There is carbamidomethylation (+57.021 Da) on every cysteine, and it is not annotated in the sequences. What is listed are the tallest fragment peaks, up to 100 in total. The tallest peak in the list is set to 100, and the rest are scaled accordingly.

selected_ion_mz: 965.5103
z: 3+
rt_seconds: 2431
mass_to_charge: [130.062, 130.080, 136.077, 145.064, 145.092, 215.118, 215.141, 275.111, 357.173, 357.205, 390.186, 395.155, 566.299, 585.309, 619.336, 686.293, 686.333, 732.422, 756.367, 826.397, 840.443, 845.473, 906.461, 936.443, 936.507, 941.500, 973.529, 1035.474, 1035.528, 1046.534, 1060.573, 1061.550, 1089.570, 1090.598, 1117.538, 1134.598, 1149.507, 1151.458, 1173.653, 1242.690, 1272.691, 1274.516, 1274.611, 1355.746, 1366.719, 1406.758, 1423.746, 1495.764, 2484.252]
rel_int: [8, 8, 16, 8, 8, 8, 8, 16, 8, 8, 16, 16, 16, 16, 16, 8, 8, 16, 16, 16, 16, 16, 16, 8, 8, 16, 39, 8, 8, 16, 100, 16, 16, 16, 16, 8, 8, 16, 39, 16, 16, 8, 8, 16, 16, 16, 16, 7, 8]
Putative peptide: LLSQSITDTLGIYCGVLSGANIATEVAK (confidence 0.60)
Measured neutral mass: 2893.509 Da
Fragment ions:
1060.573,y11
973.529,y10
1173.653,y12
136.077,immonium Y
840.443,b8-H2O
845.473,y8
941.500,b9-H2O
1242.690,b12
1272.691,y13
215.118,y4-NH3^2+

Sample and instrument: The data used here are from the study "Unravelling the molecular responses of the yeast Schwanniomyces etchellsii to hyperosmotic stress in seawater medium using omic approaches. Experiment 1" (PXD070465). Sample details: organism: Schwanniomyces etchellsii; strain: CECT 11406; material: yeast cells. Proteins were proteolysed with trypsin. Instrument: TripleTOF 6600+.